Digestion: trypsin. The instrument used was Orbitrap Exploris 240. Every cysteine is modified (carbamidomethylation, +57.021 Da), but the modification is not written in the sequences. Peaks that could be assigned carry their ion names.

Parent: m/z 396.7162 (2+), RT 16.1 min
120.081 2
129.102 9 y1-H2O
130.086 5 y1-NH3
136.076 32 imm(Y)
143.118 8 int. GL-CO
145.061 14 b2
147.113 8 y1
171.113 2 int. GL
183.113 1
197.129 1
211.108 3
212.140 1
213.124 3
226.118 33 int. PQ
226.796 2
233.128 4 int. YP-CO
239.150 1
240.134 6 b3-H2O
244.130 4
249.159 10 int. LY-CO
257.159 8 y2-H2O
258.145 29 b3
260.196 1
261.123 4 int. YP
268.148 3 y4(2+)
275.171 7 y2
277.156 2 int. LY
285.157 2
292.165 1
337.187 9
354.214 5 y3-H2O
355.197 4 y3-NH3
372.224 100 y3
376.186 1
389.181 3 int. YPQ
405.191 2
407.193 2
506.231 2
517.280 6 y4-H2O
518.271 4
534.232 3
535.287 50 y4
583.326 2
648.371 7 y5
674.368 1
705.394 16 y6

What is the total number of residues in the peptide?
It contains 7 residues.

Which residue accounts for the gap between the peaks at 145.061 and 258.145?
The interval measures 113.084 and matches leucine or isoleucine (L/I), residue mass 113.084.

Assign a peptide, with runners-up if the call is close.
SGLYPQK
ID confidence: 99%
Alternative assignments: none

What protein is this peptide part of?
Peptidoglycan D,D-transpeptidase FtsI (ftsI, A0A718VQD0, Salmonella typhimurium), residues 398 to 404; it is shared, with other genes numbering 5.

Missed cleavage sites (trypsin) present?
None present.

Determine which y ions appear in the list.
y1, y2, y3, y4, y5 and y6.

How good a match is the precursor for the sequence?
The m/z calculates to 396.7162, so the error is +0.1 ppm.